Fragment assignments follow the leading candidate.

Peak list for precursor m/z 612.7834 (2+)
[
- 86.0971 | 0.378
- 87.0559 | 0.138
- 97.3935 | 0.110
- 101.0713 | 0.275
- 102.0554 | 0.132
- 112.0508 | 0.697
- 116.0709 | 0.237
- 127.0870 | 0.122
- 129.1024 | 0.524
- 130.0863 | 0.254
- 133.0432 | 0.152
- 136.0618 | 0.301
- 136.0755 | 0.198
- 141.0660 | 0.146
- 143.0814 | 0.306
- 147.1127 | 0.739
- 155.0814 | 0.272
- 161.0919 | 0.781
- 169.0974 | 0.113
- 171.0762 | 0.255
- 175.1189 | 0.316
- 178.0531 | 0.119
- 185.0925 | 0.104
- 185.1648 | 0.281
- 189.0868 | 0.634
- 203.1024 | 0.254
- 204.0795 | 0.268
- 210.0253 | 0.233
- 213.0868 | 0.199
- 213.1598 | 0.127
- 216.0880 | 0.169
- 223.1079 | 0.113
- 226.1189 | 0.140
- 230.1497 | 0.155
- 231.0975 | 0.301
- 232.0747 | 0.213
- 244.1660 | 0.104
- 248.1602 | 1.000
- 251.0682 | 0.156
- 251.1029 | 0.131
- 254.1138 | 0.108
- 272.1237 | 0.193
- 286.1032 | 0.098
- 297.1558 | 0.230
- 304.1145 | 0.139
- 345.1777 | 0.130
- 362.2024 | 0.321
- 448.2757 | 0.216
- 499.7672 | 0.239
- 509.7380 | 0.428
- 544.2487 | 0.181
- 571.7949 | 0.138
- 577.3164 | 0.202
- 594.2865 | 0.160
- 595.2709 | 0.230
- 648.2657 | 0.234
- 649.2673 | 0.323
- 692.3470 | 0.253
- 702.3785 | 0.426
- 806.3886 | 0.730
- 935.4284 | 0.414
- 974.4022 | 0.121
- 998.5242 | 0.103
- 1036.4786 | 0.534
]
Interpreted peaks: 147.1127 = y1 +K, 248.1602 = y2 +T, 448.2757 = y4 +SL, 577.3164 = y5 +E, 692.3470 = y6 +D, 806.3886 = y7 +N, 935.4284 = y8 +E, 1036.4786 = y9 +T, 189.0868 = b2 +TS, 129.1024 = y1-H2O, 130.0863 = y1-NH3, 230.1497 = y2-H2O, 509.7380 = y9-H2O(2+), 171.0762 = b2-H2O, 272.1237 = b3-H2O, 161.0919 = a2, 203.1024 = int(TE-CO), 213.0868 = int(TE-H2O), 231.0975 = int(TE), 86.0971 = immonium L/I, 87.0559 = immonium N, 102.0554 = immonium E
Best hit: TSTENDESLTK (0.99)
Modifications: none | Chemical formula: C48H81N13O24 | Mass error: +0.4 ppm | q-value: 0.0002 | Precursor neutral mass: 1223.552 Da | Residues the ladder does not order: T1-S2, S8-L9

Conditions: The biological source of the sample is Porites lobata. The sample: material: coral fragment; extract: host S9 post-mitochondrial protein fraction, tryptic digest. Enzyme: trypsin. Fragment spectra were generated by HCD and measured on Q Exactive.